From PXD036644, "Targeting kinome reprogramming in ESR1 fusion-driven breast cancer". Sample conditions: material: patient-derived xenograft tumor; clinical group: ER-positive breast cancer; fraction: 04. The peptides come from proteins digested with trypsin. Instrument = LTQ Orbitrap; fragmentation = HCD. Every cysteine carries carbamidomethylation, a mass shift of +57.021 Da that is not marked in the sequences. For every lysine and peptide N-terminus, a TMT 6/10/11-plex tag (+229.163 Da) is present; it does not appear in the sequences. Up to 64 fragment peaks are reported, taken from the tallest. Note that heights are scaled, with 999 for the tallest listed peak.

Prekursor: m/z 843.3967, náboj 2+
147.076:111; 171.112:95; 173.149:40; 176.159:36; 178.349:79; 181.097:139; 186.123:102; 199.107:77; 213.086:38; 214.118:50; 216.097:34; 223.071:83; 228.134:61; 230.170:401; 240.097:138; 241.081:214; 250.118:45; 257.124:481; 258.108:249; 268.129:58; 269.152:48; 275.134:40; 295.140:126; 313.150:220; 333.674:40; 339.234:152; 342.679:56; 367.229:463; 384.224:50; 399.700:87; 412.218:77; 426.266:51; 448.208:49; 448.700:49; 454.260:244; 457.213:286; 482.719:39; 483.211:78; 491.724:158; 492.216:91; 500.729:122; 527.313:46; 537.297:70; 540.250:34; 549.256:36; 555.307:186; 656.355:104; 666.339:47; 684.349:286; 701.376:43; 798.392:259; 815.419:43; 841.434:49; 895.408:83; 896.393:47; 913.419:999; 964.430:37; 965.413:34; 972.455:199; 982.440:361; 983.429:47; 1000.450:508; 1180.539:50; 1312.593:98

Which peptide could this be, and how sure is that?
HSTENDSPTNVQQ
Estimated confidence: secure
Could also be: none

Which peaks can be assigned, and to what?
147.08: y(1)
171.11: internal PT-CO
181.10: internal PT-H2O
186.12: internal NV-CO
199.11: internal PT
214.12: internal NV
216.10: internal TN
228.13: internal VQ
230.17: cleaved tag
257.12: y(2)-H2O
258.11: y(2)-NH3
275.13: y(2)
295.14: internal PTN-H2O
313.15: internal PTN
339.23: a(1)
367.23: b(1)
412.22: internal PTNV
426.27: a(2)
448.21: b(6)-H2O(2+)
448.70: b(6)-NH3(2+)
454.26: b(2)
457.21: b(6)(2+)
491.72: b(7)-H2O(2+)
492.22: b(7)-NH3(2+)
500.73: b(7)(2+)
527.31: a(3)
537.30: b(3)-H2O
540.25: b(8)-H2O(2+)
549.26: b(8)(2+)
555.31: b(3)
656.36: a(4)
666.34: b(4)-H2O
684.35: b(4)
798.39: b(5)
895.41: b(6)-H2O
896.39: b(6)-NH3
913.42: b(6)
972.46: a(7)
982.44: b(7)-H2O
983.43: b(7)-NH3
1000.45: b(7)
1180.54: b(9)-H2O
1312.59: b(10)

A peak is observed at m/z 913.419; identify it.
The ion observed at m/z 913.419 is b(6). It represents the first 6 residues (HSTEND), charge 1+.

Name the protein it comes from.
Protein farnesyltransferase/geranylgeranyltransferase type-1 subunit alpha (FNTA, P49354, Homo sapiens), residues 367 to 379.

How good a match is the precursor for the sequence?
Expected m/z 843.4000; deviation -4.0 ppm.

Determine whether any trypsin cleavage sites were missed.
It has none.